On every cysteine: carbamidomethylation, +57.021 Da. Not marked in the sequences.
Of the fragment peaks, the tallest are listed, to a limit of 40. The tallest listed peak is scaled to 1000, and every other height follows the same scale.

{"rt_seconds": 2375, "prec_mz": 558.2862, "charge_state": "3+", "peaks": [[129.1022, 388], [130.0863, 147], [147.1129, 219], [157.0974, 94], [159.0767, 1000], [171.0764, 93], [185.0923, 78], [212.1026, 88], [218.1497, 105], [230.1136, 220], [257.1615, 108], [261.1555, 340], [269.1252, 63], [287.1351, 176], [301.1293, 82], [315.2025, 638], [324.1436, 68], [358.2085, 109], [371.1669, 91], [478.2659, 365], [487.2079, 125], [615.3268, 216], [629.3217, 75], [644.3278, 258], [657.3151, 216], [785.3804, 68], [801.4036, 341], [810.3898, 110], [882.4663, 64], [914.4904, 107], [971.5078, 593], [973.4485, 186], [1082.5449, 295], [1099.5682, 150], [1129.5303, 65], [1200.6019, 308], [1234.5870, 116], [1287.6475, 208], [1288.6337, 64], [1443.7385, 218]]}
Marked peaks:
129.10 y1-H2O
130.09 y1-NH3
147.11 y1
157.10 int. GV
159.08 b2
212.10 b3-H2O
218.15 y2
230.11 b3
269.13 b4-H2O
287.14 b4
301.13 int. HY
315.20 y3
324.14 int. WH
478.27 y4
487.21 int. WHY
615.33 y5
644.33 y11++
801.40 y6
914.49 y7
971.51 y8
1082.54 y9-NH3
1099.57 y9
1287.65 y11
1443.74 y13
Potential peptides:
  TGAGVSTQGLWHYPAK: 0.99
Chemical formula: C76H113N21O22
Protein's organism: Sordaria macrospora
Precursor neutral mass: 1671.837 Da
Residues whose order the peaks leave open: T1-G2, S6-T7

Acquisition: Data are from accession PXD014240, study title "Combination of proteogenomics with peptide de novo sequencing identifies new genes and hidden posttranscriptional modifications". The sample material stems from Sordaria macrospora. The sample: strain: R19027 (wild type); genotype: wild type; genome: PRJNA391581; material: mycelium; time: 7 days; medium: BMM liquid medium; method: trypsin digestion, pH 8. Proteolytic enzyme: trypsin.